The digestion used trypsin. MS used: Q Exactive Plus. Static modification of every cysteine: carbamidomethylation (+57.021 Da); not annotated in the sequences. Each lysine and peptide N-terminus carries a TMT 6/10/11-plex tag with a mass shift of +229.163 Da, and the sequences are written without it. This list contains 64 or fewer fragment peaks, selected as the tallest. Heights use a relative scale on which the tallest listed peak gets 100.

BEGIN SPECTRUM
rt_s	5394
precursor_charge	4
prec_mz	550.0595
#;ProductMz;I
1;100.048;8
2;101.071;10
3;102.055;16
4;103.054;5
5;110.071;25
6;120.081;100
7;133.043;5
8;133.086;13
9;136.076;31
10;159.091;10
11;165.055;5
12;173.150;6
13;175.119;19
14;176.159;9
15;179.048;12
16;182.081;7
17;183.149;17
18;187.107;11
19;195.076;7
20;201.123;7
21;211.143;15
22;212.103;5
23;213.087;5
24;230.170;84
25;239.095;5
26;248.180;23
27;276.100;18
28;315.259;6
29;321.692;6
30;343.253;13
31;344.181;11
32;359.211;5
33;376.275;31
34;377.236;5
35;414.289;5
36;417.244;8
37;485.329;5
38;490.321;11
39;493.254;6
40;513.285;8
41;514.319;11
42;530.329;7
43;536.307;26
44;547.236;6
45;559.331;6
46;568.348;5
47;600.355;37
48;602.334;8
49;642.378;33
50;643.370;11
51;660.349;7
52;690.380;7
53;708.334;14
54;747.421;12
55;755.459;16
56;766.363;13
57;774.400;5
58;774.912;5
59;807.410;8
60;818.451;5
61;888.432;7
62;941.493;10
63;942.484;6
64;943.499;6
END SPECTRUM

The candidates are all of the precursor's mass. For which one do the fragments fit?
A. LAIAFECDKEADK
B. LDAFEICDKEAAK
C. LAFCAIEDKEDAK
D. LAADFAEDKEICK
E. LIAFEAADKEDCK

Option D. Series b and y, matched ions: 4 for A, 2 for B, 4 for C, 11 for D and 3 for E.

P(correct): 99%
Fragment ions: 102.055: immonium E | 120.081: immonium F | 133.043: immonium C(cam) | 230.170: tag ion | 315.259: a1 | 343.253: b1 | 376.275: y1 | 414.289: b2 | 485.329: b3 | 536.307: y2 | 568.348: y5^2 | 600.355: b4 | 602.334: internal EDK | 690.380: y7^2 | 747.421: b5 | 774.912: b10^2 | 818.451: b6